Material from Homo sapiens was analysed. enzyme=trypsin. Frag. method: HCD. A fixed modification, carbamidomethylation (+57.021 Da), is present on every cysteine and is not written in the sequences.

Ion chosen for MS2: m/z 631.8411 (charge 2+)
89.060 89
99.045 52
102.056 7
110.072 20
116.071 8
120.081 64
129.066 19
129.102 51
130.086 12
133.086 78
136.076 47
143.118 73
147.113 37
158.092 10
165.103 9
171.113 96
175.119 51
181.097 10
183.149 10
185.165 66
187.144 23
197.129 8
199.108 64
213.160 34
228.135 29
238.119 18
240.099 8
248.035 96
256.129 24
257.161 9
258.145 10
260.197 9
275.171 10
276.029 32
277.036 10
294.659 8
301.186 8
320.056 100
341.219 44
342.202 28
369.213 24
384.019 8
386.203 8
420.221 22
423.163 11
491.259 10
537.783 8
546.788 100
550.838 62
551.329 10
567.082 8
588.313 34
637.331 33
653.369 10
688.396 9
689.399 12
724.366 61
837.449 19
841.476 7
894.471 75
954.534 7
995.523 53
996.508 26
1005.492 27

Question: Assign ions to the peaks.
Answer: [(147.113, "y1"), (275.171, "y2"), (637.331, "y5"), (724.366, "y6"), (837.449, "y7"), (894.471, "y8"), (995.523, "y9"), (546.788, "y10^2"), (171.113, "b2"), (369.213, "b4"), (129.102, "y1-H2O"), (130.086, "y1-NH3"), (257.161, "y2-H2O"), (258.145, "y2-NH3"), (386.203, "y3-NH3"), (537.783, "y10-H2O^2"), (143.118, "a2"), (341.219, "a4"), (238.119, "internal PTG-H2O"), (256.129, "internal PTG"), (120.081, "immonium F")]

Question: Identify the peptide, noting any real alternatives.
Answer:
1. GLPTGLSSFQQK (confidence 99%)

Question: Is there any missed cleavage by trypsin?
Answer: Zero missed sites.